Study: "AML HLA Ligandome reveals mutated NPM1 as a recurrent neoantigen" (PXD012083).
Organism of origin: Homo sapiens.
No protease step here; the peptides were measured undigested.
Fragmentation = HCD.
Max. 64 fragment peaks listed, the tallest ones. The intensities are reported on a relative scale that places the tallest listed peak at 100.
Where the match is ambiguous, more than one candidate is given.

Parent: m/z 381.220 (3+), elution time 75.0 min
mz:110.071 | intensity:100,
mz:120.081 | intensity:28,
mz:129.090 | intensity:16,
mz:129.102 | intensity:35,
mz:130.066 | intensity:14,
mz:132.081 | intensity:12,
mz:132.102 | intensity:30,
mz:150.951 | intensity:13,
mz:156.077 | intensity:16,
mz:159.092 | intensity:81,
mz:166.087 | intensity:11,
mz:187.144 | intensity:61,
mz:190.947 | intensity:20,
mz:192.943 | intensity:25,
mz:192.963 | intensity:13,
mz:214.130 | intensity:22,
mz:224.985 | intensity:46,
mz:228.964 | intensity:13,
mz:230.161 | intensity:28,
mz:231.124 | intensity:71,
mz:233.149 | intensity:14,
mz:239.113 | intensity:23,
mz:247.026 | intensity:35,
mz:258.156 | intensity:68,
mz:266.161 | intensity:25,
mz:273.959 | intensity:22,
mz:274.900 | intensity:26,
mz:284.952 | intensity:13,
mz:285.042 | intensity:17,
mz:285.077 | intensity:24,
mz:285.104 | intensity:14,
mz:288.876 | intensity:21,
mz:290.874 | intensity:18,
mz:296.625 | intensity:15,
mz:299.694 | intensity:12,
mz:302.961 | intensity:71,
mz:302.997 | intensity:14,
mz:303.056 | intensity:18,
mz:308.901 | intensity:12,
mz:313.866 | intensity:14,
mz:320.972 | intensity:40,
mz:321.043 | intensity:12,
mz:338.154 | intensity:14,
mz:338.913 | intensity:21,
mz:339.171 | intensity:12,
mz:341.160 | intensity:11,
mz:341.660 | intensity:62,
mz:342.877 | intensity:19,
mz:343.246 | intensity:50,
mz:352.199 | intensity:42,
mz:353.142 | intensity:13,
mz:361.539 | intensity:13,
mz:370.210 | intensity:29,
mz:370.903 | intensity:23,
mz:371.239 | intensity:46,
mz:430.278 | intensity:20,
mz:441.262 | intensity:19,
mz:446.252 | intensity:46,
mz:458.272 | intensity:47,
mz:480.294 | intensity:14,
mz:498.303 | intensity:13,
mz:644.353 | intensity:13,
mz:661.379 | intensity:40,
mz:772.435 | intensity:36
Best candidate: RTLSWKHTL
Confidence: very strong
PTMs: none
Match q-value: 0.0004
Source protein: Anaphase-promoting complex subunit 2 (ANAPC2, Q9UJX6)
Residues: 633-641
Neutral mass: 1140.638 Da
Explained peaks:
y1: 132.102
y2: 233.149
y3: 370.210
y4: 498.303
b2: 258.156
b3: 371.239
b4: 458.272
b5: 644.353
b6: 772.435
y3-H2O: 352.199
y4-H2O: 480.294
b7-H2O++: 446.252
a2: 230.161
a3: 343.246
a4: 430.278
immonium H: 110.071
immonium W: 159.092